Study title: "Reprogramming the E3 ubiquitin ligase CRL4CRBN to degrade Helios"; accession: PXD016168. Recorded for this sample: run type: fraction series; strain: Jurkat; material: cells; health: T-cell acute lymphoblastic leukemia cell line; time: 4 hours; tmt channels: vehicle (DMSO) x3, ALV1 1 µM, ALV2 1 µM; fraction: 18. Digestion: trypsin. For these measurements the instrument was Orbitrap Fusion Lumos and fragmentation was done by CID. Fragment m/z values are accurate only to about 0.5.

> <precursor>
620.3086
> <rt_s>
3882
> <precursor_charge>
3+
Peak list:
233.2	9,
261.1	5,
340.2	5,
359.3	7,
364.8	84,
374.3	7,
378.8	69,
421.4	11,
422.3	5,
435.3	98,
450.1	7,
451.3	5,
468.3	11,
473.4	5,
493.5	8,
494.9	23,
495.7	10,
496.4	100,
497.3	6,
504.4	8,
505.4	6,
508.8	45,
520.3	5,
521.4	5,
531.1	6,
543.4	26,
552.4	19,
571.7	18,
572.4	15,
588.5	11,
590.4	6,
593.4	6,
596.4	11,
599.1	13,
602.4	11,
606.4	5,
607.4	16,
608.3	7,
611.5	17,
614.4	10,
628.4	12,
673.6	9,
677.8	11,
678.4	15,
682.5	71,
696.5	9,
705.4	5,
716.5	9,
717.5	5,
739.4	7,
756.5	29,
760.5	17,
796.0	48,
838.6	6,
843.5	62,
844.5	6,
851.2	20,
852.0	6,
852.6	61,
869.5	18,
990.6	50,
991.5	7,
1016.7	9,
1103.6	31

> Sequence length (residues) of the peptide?
13 amino acid residues.

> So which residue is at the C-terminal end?
Histidine (H)

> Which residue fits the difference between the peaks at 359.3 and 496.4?
Gap 137.1: histidine (H), residue mass 137.1.

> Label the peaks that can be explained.
y3 340.2; y4 468.3; y5 628.4; y7 843.5; y8 990.6; y11(2+) 682.5; b1 359.3; b2 496.4; b3 593.4; b5 869.5; b5(2+) 435.3; b6 1016.7; b6(2+) 508.8; b9(2+) 696.5; b10(2+) 760.5; b11(2+) 796.0; b12(2+) 852.6; y11-18(2+) 673.6; b8-18(2+) 607.4; y6(2+) or b4(2+) 378.8; b7-18(2+) or y9-18(2+) 543.4; y9(2+) or b7(2+) 552.4; b4 or y6 756.5; y9 or b7 1103.6; precursor-18(3+) 614.4; b2 13C 497.3; y7 13C 844.5; y8 13C 991.5

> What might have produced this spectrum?
- [TMT6plex]-EHPYLFSQC[Carbamidomethyl]QAIH | high, 99%

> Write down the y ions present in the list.
y3, y4, y5, y7, y8 and y11.

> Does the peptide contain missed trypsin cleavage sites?
Count: 0.